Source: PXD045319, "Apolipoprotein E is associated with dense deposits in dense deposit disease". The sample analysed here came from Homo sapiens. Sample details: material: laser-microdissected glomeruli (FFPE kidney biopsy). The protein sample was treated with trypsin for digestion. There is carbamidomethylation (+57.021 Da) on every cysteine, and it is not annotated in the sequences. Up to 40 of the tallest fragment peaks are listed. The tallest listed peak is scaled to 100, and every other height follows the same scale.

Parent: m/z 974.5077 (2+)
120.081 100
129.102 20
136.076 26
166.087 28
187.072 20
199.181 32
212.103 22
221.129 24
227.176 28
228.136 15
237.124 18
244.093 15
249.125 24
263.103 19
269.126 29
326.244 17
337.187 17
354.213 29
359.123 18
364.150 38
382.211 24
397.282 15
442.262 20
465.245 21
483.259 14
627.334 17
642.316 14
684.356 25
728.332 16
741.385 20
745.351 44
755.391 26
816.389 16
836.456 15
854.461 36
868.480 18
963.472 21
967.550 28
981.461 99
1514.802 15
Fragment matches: 166.087 (y1), 237.124 (y2), 981.461 (y9), 227.176 (b2), 326.244 (b3), 684.356 (b6), 854.461 (b8), 967.550 (b9), 963.472 (y9-H2O), 836.456 (b8-H2O), 199.181 (a2), 187.072 (int(DA)), 212.103 (int(PN)), 221.129 (int(TF-CO)), 228.136 (int(VQ)), 244.093 (int(QD)), 249.125 (int(TF)), 263.103 (int(FD)), 269.126 (int(PNG)), 359.123 (int(QDD)), 364.150 (int(TFD)), 382.211 (int(GLPN)), 483.259 (int(PNGLT)), 120.081 (F immonium)
Candidate sequences:
1. ILVQDDLGLPNGLTFDAF (90%)
Modifications: none
Formula: C90H138N20O28
Calculated mass: 1946.9989 Da
Precursor mass error: +1.0 ppm
Intensity explained: 68%
Cleavages seen: 7 of 17
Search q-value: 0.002
Organism: Homo sapiens
Cleavage: one end was not made by the enzyme
Order not shown by the fragments: Q4-D6, L7-G8, P10-D16